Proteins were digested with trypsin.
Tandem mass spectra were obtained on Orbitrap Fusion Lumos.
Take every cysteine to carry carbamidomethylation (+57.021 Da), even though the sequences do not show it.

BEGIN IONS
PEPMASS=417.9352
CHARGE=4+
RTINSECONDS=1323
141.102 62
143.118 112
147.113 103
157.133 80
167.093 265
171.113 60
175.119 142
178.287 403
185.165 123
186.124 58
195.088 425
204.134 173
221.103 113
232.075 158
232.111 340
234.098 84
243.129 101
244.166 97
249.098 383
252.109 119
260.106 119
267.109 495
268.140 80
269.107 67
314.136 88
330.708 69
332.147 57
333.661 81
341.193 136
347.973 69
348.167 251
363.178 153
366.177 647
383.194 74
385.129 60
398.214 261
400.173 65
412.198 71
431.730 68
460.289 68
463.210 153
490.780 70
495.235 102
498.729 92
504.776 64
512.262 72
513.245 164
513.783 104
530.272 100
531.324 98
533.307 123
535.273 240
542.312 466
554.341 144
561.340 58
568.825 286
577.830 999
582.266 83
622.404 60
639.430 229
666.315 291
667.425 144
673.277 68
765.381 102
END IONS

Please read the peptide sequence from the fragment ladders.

Precursor m/z 417.9352, charge 4+, neutral mass 1667.712 Da.

Start at 19.018 (water plus a proton) and follow the y series from the C-terminus:
y1 147.113: +128.095 = K
y2 204.134: +57.021 = G
y3 341.193: +137.059 = H
y4 398.214: +57.021 = G
y5 535.273: +137.059 = H
y6 666.315: +131.042 = M
y7 765.381: +99.066 = V
MH+ exceeds the last y ion by 903.34, corresponding to a gap that this step does not resolve

b series, read from the N-terminus, beginning at a proton (1.007):
b2 267.109: +266.102 = maybe E + H; order not shown
b3 366.177: +99.068 = V
b4 513.245: +147.068 = F
b5 673.277: +160.032 = C(+57.02)

Given the precursor mass, the b ion at 673.277 and the y ion at 765.381 break bonds that are 231.07 apart: maybe A + C(+57.02); order not shown

The steps fix [266.102 Da]VFC[231.07 Da]VMHGHGK, where a mass stands for residues that they leave open.

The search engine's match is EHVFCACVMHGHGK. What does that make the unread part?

EH weighs 266.102, for the gap of 266.102.
AC(+57.02) weighs 231.068, for the gap of 231.07.
Calculated mass 1667.712 Da; observed 1667.712 Da.

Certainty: almost certain
Fragment annotation:
ion	m/z
y1	147.113
y2-H2O	186.124
y2	204.134
b2-H2O	249.098
GHG internal	252.109
b2	267.109
y5 2+	268.140
HGH internal	332.147
y6 2+	333.661
y3	341.193
b3-H2O	348.167
b3	366.177
y7 2+	383.194
y4	398.214
y8 2+	463.210
b4-H2O	495.235
y9 2+	498.729
b4	513.245
y5	535.273
y6	666.315
b5	673.277
y7	765.381